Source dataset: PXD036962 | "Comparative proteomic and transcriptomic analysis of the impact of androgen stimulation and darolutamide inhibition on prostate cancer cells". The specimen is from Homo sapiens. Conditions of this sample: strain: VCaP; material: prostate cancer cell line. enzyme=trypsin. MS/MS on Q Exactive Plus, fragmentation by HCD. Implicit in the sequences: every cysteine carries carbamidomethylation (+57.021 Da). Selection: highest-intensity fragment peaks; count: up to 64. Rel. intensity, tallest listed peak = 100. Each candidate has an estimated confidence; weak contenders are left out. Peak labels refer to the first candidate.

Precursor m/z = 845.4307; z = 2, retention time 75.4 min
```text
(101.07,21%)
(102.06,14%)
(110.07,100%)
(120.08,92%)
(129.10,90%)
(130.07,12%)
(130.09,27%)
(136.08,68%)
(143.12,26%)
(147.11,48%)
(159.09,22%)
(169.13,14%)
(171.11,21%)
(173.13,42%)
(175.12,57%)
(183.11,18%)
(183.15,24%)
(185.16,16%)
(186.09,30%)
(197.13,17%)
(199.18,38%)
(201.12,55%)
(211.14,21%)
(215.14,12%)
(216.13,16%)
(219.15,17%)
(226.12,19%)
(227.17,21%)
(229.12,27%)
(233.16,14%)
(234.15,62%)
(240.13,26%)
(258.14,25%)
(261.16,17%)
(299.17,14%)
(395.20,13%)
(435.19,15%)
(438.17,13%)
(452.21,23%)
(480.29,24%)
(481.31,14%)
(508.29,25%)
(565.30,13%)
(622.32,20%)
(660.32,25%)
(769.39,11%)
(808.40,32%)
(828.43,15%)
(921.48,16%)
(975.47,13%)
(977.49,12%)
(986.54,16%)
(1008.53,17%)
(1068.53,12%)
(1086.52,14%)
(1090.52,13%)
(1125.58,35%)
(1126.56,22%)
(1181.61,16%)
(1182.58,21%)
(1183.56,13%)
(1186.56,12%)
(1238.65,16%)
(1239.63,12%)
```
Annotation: 147.11 is y1 +K; 234.15 is y2 +S; 452.21 is y3 +W(+31.99); 622.32 is y5 +GI; 769.39 is y6 +F; 1182.58 is y10; 660.32 is y11^2 +H; 201.12 is b2 +LS; 258.14 is b3 +G; 508.29 is b5 +LH; 565.30 is b6 +G; 808.40 is b8 +QD; 921.48 is b9 +L; 1068.53 is b10 +F; 1125.58 is b11 +G; 1238.65 is b12 +I; 129.10 is y1-H2O; 130.09 is y1-NH3; 216.13 is y2-H2O; 435.19 is y3-NH3; 183.11 is b2-H2O; 240.13 is b3-H2O; 173.13 is a2; 480.29 is a5; 143.12 is internal-GL-CO; 171.11 is internal-GL; 186.09 is internal-GQ; 229.12 is internal-DL; 233.16 is internal-LF-CO; 261.16 is internal-LF; 395.20 is internal-SGLH; 438.17 is internal-HGQD; 101.07 is immonium Q; 110.07 is immonium H; 120.08 is immonium F; 159.09 is immonium W
Peptide: LSGLHGQDLFGIW(+31.99)SK [90%]
Mods: dioxidation on W13
Elemental formula: C77H116N20O23
Calculated mass: 1688.8522 Da
Error: -3.2 ppm
Share of listed intensity explained: 66%
Bond coverage: 12 of 14
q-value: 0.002
From protein: Prostatic acid phosphatase (ACP3, P15309)
Position in protein: 194-208
Species: Homo sapiens